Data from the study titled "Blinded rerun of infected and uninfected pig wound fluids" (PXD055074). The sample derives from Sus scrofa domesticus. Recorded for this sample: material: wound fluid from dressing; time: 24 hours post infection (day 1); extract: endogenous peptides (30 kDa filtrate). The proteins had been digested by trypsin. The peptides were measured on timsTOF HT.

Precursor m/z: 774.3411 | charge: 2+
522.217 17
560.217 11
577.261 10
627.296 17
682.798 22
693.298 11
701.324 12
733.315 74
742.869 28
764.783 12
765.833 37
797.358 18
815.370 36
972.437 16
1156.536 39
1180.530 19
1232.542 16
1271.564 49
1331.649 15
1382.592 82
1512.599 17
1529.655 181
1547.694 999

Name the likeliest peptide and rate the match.
EFDGKTHPGGPGSDF, probability 99%

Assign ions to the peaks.
522.217 y5
577.261 b5
682.798 b14-H2O 2+
733.315 y8
765.833 parent-NH3 2+
797.358 b7-H2O
815.370 b7
1156.536 y12
1180.530 b12
1271.564 y13
1382.592 b14

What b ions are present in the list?
b5, b7, b12 and b14.

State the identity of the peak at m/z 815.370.
m/z: 815.370 | Ion: b7 | Description: the first 7 residues (EFDGKTH), charge 1+

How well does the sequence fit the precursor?
The m/z calculates to 774.3417, so the error is -0.8 ppm.

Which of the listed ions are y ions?
y5, y8, y12 and y13.